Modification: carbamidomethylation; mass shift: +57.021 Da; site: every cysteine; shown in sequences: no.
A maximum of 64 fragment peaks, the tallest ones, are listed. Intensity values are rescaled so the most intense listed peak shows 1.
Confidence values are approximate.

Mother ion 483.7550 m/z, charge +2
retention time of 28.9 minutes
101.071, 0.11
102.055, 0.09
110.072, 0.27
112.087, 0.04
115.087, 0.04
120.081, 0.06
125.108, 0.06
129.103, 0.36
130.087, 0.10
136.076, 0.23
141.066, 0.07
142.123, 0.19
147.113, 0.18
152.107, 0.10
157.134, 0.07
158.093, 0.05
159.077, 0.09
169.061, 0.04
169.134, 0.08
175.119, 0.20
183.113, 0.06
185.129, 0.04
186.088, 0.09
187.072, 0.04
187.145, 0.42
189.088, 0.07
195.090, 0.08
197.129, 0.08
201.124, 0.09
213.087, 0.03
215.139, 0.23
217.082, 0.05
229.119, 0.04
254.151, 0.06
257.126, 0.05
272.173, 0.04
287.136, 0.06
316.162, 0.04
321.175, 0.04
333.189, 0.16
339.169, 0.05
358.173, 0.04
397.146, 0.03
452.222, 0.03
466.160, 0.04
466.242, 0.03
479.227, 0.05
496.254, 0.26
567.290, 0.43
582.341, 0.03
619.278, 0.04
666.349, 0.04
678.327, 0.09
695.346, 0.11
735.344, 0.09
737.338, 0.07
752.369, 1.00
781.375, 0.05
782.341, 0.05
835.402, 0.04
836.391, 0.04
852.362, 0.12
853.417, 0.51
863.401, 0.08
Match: LTGQAYGTR
Probability: 0.99
Chemical formula: C41H67N13O14 | Calculated mass: 965.4930 Da | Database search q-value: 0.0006 | Neutral mass: 965.495 Da | Stretches of unproven order: G7-T8
Assignments:
101.071, 0.11 imm Q
102.055, 0.09 ?
110.072, 0.27 ?
112.087, 0.04 imm R-NH3
115.087, 0.04 ?
120.081, 0.06 ?
125.108, 0.06 ?
129.103, 0.36 ?
130.087, 0.10 ?
136.076, 0.23 imm Y
141.066, 0.07 int(TG-H2O)
142.123, 0.19 ?
147.113, 0.18 ?
152.107, 0.10 ?
157.134, 0.07 ?
158.093, 0.05 y1-NH3+
159.077, 0.09 int(TG)
169.061, 0.04 ?
169.134, 0.08 ?
175.119, 0.20 y1+
183.113, 0.06 ?
185.129, 0.04 ?
186.088, 0.09 int(GQ)
187.072, 0.04 ?
187.145, 0.42 a2+
189.088, 0.07 ?
195.090, 0.08 ?
197.129, 0.08 b2-H2O+
201.124, 0.09 ?
213.087, 0.03 ?
215.139, 0.23 b2+
217.082, 0.05 ?
229.119, 0.04 ?
254.151, 0.06 b3-H2O+
257.126, 0.05 int(GQA)
272.173, 0.04 ?
287.136, 0.06 int(TGQ)
316.162, 0.04 y3-NH3+
321.175, 0.04 ?
333.189, 0.16 y3+
339.169, 0.05 y6-H2O++
358.173, 0.04 int(TGQA)
397.146, 0.03 ?
452.222, 0.03 ?
466.160, 0.04 ?
466.242, 0.03 ?
479.227, 0.05 y4-NH3+
496.254, 0.26 y4+
567.290, 0.43 y5+
582.341, 0.03 ?
619.278, 0.04 ?
666.349, 0.04 ?
678.327, 0.09 y6-NH3+
695.346, 0.11 y6+
735.344, 0.09 y7-NH3+
737.338, 0.07 ?
752.369, 1.00 y7+
781.375, 0.05 ?
782.341, 0.05 ?
835.402, 0.04 y8-H2O+
836.391, 0.04 y8-NH3+
852.362, 0.12 ?
853.417, 0.51 y8+
863.401, 0.08 ?

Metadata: Sample from Bombyx mori. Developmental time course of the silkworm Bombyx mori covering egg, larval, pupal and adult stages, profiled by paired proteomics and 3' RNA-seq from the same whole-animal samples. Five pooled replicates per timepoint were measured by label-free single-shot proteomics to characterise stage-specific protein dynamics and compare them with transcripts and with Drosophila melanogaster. Conditions of this sample: material: whole animal; time: pupa, day 3 post-pupation; stage: pupa. The protein sample was treated with trypsin for digestion. Mass spectrometer Orbitrap Exploris 480, fragmentation HCD.